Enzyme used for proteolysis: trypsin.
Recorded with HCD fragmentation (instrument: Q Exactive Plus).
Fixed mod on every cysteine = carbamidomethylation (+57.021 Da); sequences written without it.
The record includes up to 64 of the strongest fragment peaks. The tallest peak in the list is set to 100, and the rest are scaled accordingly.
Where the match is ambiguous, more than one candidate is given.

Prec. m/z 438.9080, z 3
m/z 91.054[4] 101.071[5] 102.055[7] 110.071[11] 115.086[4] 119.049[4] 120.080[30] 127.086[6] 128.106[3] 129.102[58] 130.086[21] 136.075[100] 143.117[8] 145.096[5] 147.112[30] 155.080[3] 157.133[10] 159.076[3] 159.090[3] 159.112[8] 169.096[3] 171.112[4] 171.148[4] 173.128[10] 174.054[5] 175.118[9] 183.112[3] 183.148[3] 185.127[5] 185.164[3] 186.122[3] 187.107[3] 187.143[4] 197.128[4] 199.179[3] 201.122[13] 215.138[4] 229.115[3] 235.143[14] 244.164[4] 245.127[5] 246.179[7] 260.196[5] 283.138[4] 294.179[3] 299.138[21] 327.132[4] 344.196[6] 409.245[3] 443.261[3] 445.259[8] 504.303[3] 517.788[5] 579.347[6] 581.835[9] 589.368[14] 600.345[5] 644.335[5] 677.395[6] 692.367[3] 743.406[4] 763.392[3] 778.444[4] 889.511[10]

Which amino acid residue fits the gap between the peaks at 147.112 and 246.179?
For a gap of 99.067, the match is valine (V), with residue mass 99.068.

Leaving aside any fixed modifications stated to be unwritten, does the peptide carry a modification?
Nope.

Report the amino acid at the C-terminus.
It is lysine (K).

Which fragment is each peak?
{"y1 +K": 147.11, "y2 +V": 246.18, "y3++ +V": 173.13, "y5 +PF": 589.37, "y8 +DGK": 889.51, "y8++": 445.26, "b2 +YY": 327.13, "y1-H2O": 129.10, "y1-NH3": 130.09, "a2": 299.14, "GK internal": 186.12, "PF internal": 245.13, "PFV internal": 344.20, "PFVV internal": 443.26, "F immonium": 120.08, "Y immonium": 136.08}

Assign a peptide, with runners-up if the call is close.
YYVDGKPFVVK
Chance of being right: 0.99

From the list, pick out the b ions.
b2.

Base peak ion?
For m/z 136.075, the assignment is Y immonium: the immonium ion of tyrosine.

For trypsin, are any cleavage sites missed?
No.